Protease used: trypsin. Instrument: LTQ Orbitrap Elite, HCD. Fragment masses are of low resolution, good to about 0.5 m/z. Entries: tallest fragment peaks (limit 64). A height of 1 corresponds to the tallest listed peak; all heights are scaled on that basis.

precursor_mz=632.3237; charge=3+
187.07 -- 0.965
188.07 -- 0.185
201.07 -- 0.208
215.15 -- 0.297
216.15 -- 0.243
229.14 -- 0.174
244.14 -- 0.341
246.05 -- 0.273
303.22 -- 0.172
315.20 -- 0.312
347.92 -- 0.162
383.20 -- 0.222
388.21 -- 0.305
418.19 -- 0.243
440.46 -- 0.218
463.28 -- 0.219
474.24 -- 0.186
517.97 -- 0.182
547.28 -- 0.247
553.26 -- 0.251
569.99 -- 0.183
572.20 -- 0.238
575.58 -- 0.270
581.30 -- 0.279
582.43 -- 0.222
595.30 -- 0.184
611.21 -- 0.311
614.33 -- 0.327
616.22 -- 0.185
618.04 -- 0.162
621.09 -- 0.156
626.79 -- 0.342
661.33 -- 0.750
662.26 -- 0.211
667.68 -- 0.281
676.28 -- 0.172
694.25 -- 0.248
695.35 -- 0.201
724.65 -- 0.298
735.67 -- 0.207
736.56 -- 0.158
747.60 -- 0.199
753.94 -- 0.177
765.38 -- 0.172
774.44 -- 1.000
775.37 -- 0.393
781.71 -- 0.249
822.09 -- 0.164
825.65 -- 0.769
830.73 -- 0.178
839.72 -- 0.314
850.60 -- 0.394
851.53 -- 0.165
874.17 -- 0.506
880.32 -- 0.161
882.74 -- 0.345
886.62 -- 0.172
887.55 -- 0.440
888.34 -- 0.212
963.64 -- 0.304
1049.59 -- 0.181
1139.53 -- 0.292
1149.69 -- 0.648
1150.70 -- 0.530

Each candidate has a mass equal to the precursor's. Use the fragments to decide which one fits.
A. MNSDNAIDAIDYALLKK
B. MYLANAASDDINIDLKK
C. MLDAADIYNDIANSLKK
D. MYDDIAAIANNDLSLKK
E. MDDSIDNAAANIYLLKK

Answer: A, MNSDNAIDAIDYALLKK.

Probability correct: 0.99
Peak annotations:
  229.14 b2-NH3+
  246.05 b2+
  315.20 b3-H2O+
  388.21 y3+
  517.97 y9++
  575.58 y10++
  616.22 b6-NH3+
  667.68 y12++
  724.65 y13++
  735.67 y6+
  825.65 y15++
  850.60 y7+
  851.53 y7+ isotope
  882.74 y16++
  963.64 y8+
  1149.69 y10+
  1150.70 y10+ isotope